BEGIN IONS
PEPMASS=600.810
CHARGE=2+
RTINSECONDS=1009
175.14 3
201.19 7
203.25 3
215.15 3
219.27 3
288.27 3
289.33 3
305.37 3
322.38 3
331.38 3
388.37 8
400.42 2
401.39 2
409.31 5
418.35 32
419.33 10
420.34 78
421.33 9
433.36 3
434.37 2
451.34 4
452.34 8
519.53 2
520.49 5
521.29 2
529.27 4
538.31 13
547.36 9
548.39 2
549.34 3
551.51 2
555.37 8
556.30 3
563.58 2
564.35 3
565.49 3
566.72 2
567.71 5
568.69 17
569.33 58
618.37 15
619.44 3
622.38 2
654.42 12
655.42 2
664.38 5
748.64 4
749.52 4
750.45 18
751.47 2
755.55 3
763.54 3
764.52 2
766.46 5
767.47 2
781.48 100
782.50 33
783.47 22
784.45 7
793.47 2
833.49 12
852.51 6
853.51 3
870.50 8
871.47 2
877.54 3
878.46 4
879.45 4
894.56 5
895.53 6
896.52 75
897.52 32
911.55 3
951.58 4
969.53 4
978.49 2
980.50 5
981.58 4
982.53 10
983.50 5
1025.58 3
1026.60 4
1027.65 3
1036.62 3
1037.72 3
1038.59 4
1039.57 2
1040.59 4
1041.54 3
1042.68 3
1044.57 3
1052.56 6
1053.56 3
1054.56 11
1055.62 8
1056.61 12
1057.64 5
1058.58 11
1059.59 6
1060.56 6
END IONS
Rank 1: [+304.2054]-DYAESVGR (firm, 99%)
Modified residues: an iTRAQ 8-plex tag on the N-terminus
Chemical formula: C44[13C]7H81N14[15N]O18
Theoretical neutral mass: 1199.6089 Da
Bond coverage: 7 of 7
Annotation: 781.48 y7, 420.34 b1, 782.50 y7 iso1, 418.35 y4, 783.47 b4, 618.37 y6, 654.42 b3, 419.33 y4 iso1, 547.36 y5, 421.33 b1 iso1, 870.50 b5, 555.37 a2, 784.45 b4 iso1, 852.51 b5-H2O, 1026.60 b7, 951.58 b6-H2O, 969.53 b6, 763.54 y7-H2O, 619.44 y6 iso1, 175.14 y1, 331.38 y3, 853.51 b5-H2O iso1, 215.15 y2-NH3, 1027.65 b7 iso1, 655.42 b3 iso1, 871.47 b5 iso1, 548.39 y5 iso1

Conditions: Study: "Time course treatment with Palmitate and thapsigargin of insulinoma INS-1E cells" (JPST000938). The sample originates from Rattus rattus. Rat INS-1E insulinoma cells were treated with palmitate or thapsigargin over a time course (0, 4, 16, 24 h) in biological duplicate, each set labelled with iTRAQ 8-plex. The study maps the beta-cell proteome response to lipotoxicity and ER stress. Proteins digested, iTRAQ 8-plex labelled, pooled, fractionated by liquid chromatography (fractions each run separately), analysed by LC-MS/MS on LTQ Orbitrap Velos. The sample: material: INS-1E insulinoma cells; strain: INS-1E. Protease used: trypsin. Measured on LTQ Orbitrap Velos (CID). Fragment tolerance: 0.5 m/z.